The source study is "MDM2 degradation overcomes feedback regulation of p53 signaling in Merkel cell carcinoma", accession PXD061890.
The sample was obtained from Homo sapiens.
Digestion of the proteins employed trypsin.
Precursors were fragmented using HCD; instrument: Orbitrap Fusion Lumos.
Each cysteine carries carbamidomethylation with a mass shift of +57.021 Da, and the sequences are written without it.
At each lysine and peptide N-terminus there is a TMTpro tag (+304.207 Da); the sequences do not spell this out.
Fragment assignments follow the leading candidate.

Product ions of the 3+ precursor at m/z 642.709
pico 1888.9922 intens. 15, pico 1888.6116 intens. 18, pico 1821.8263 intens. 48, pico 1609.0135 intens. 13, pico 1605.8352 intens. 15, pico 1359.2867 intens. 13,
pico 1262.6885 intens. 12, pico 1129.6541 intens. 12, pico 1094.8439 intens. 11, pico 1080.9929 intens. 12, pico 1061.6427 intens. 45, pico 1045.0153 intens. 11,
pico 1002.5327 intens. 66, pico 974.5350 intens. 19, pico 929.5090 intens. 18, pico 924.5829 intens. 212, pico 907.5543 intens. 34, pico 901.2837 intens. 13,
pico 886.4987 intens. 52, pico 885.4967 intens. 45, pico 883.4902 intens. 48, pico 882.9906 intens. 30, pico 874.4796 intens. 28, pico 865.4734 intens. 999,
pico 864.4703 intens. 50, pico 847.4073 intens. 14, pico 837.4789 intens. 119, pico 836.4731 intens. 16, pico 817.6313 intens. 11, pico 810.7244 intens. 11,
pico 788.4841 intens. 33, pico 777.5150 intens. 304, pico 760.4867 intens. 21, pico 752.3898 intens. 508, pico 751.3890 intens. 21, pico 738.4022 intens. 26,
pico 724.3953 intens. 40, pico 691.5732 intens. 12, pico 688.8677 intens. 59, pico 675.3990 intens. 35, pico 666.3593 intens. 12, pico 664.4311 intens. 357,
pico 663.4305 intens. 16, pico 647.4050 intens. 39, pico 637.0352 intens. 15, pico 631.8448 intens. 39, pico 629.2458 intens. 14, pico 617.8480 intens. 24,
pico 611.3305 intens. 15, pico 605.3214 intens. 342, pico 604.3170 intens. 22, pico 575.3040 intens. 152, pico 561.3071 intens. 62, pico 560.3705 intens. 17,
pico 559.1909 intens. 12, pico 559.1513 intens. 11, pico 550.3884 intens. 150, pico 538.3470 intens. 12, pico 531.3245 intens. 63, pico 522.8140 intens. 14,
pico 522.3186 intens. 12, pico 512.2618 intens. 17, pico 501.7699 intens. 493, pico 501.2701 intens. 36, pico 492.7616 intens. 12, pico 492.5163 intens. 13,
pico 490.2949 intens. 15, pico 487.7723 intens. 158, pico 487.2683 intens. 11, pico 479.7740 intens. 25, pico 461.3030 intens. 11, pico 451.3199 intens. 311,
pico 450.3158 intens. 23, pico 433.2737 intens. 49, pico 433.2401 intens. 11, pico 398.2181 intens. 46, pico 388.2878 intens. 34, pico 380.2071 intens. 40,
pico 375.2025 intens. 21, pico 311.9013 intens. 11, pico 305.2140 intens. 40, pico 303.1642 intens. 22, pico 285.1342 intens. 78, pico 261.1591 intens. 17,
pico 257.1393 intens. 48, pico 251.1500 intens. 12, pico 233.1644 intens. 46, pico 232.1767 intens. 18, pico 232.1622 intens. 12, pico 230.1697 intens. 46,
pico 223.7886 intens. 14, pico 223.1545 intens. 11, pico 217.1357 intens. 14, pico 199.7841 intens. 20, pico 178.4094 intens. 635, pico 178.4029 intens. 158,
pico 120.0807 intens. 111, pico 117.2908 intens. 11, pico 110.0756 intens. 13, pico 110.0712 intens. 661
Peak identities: y1 (451.32) | y2 (550.39) | y3 (664.43) | y4 (777.52) | y5 (924.58) | y6 (1061.64) | y6^2 (531.32) | b1 (433.27) | b2 (490.29) | b3 (605.32) | b4 (752.39) | b5 (865.47) | b6 (1002.53) | b6^2 (501.77) | b7^2 (575.30) | b8 (1262.69) | b8^2 (631.84) | b9^2 (688.87) | b10^2 (738.40) | y3-17 (647.41) | y4-17 (760.49) | y5-17 (907.55) | y6-17^2 (522.81) | b6-18^2 (492.76) | a4 (724.40) | a5 (837.48) | a6 (974.54) | precursor-17^3 (637.04) | internal LH-28 (223.15) | internal FL-28 (233.16) | internal LH (251.15) | internal HF-28 (257.14) | internal FL (261.16) | internal HF (285.13) | internal FLN (375.20) | internal FLH (398.22) | internal HFLN (512.26) | H immonium (110.07) | F immonium (120.08) | cleaved tag (305.21)
Peptide call: QGDFLHFLNVK
Certainty: almost certain, 99%
Formula: C78[13C]14H142N18[15N]4O22 | Theoretical neutral mass: 1925.1020 Da | Matched intensity: 72% | Bonds covered: 10 of 10 | Source protein: E3 SUMO-protein ligase KIAA1586 (KIAA1586, Q9HCI6) | Organism: Homo sapiens | Neutral mass: 1925.105 Da | Order not fixed by the main ion series: none